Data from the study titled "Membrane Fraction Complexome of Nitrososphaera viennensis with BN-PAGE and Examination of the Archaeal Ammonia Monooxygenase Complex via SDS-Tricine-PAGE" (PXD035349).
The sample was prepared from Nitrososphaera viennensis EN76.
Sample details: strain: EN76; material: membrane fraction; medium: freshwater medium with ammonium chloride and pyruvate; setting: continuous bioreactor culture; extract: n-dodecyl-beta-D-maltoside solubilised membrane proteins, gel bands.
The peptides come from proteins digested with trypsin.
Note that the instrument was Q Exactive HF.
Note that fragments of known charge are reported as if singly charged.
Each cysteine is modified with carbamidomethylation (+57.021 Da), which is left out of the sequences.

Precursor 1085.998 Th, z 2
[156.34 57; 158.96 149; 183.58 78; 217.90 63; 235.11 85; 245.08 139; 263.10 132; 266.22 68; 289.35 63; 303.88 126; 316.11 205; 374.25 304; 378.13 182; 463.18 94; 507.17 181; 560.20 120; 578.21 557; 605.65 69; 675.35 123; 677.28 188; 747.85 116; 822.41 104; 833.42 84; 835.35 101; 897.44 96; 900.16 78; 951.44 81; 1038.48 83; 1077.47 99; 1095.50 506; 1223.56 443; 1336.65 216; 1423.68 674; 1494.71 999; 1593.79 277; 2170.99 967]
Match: DFDEAVASLQGSEFGEDARK
Confidence: very high
Other candidates: none close
Chemical formula: C92H139N25O36 | Calculated monoisotopic mass: 2169.9815 Da | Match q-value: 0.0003 | Stretches of unproven order: D1-F2, S12-E13, G15-D17, A18-K20
What each peak is:
[156.34 57 ?; 158.96 149 ?; 183.58 78 ?; 217.90 63 ?; 235.11 85 a2; 245.08 139 int DE; 263.10 132 b2; 266.22 68 ?; 289.35 63 ?; 303.88 126 ?; 316.11 205 int DEA; 374.25 304 y3; 378.13 182 b3; 463.18 94 int FDEA; 507.17 181 b4; 560.20 120 b5-H2O; 578.21 557 b5; 605.65 69 ?; 675.35 123 y6; 677.28 188 b6; 747.85 116 y14^2+; 822.41 104 y7; 833.42 84 ?; 835.35 101 b8; 897.44 96 y17^2+; 900.16 78 ?; 951.44 81 ?; 1038.48 83 y9; 1077.47 99 ?; 1095.50 506 y10; 1223.56 443 y11; 1336.65 216 y12; 1423.68 674 y13; 1494.71 999 y14; 1593.79 277 y15; 2170.99 967 precursor]